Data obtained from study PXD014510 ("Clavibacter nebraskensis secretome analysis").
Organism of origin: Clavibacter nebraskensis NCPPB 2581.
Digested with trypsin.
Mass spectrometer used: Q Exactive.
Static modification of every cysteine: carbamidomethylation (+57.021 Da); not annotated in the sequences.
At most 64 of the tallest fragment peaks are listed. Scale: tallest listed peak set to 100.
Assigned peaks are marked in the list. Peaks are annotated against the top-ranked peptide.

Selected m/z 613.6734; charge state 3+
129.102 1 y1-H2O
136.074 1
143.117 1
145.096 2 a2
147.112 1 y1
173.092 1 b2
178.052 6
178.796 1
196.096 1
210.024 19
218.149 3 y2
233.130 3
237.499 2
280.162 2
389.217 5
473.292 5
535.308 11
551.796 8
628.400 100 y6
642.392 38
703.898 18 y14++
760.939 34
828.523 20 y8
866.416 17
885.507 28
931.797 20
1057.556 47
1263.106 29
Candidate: ATM(ox)LGVLGHDSIPSLLAK 90%
Modifications: oxidation on M3
Molecular formula: C81H139N21O25S
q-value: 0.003
Species: Clavibacter nebraskensis
Observed mass: 1837.998 Da